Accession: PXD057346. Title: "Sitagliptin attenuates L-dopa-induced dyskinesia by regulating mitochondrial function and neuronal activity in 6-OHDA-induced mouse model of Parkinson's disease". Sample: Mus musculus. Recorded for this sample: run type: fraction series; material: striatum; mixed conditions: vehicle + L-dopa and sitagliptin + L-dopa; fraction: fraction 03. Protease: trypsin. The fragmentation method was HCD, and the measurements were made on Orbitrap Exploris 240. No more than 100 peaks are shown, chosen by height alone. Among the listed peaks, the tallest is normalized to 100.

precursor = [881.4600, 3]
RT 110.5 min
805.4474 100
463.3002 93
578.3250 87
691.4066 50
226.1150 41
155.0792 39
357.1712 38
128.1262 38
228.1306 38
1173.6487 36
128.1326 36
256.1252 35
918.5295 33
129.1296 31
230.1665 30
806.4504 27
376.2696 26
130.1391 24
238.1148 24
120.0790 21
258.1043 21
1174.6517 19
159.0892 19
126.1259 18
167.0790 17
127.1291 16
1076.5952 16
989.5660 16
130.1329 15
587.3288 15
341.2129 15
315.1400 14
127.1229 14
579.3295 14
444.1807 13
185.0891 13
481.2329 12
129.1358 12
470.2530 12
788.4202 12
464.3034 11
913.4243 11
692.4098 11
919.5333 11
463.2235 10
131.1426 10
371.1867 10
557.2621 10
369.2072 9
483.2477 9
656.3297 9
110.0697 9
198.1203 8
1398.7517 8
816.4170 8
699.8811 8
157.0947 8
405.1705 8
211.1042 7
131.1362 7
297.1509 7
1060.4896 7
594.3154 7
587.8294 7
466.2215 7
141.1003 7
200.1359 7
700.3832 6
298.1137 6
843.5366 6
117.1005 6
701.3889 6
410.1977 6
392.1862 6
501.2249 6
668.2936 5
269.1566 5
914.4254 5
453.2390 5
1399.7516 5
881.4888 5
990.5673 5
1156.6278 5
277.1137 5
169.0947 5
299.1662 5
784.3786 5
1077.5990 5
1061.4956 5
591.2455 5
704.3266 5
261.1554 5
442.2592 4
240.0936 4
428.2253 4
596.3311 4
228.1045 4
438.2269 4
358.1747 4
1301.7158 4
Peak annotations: 120.08 (immonium F); 126.13 (tag reporter); 127.12 (tag reporter); 127.13 (tag reporter); 128.13 (tag reporter); 128.13 (tag reporter); 129.13 (tag reporter); 129.14 (tag reporter); 130.13 (tag reporter); 130.14 (tag reporter); 131.14 (tag reporter); 131.14 (tag reporter); 141.10 (internal-AP-CO); 155.08 (internal-PG); 157.09 (internal-PS-CO); 159.09 (immonium W); 167.08 (internal-PS-H2O); 169.09 (internal-AP); 185.09 (internal-PS); 200.14 (a2); 211.10 (b2-NH3); 226.12 (internal-APG); 228.13 (b2); 230.17 (whole tag); 238.11 (internal-APS-H2O); 240.09 (internal-QE-H2O); 256.13 (internal-APS); 258.10 (internal-QE); 261.16 (internal-FL); 277.11 (internal-EF); 297.15 (internal-APGA); 299.17 (internal-AIN); 315.14 (internal-WQ); 341.21 (internal-INL); 357.17 (b3); 358.17 (b3 isotope); 369.21 (internal-PSAI); 371.19 (internal-QEI); 376.27 (y1); 405.17 (internal-QEF); 410.20 (internal-PGAPS); 428.23 (internal-IWQ); 442.26 (a4); 444.18 (internal-WQE); 463.30 (y2); 464.30 (y2 isotope); 470.25 (b4); 481.23 (internal-PGAPSA); 483.25 (internal-PSAIN); 557.26 (internal-QEIW); 578.33 (y3); 579.33 (y3 isotope); 587.33 (y9 2+); 587.83 (y9 2+ isotope); 591.25 (internal-WQEF); 596.33 (internal-PSAINL); 656.33 (b5); 691.41 (y4); 692.41 (y4 isotope); 699.88 (y12 2+); 700.38 (y12 2+ isotope); 784.38 (b6); 788.42 (y5-NH3); 805.45 (y5); 806.45 (y5 isotope); 913.42 (b7); 914.43 (b7 isotope); 918.53 (y6); 919.53 (y6 isotope); 989.57 (y7); 990.57 (y7 isotope); 1060.49 (b8); 1061.50 (b8 isotope); 1076.60 (y8); 1077.60 (y8 isotope); 1156.63 (y9-NH3); 1173.65 (y9); 1174.65 (y9 isotope); 1301.72 (y11); 1398.75 (y12); 1399.75 (y12 isotope)
Candidate: VQEIWQEFLAPGAPSAINLDSK[TMT6plex], almost certain
PTMs: a TMT 6/10/11-plex tag on K22; Chemical formula: C118[13C]4H189N28[15N]O36; Theoretical neutral mass: 2641.3955 Da; Precursor mass error: -14.1 ppm; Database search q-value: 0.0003; Neutral mass: 2641.358 Da; Residues whose order the peaks leave open: V1-Q2, L9-A10, G12-A13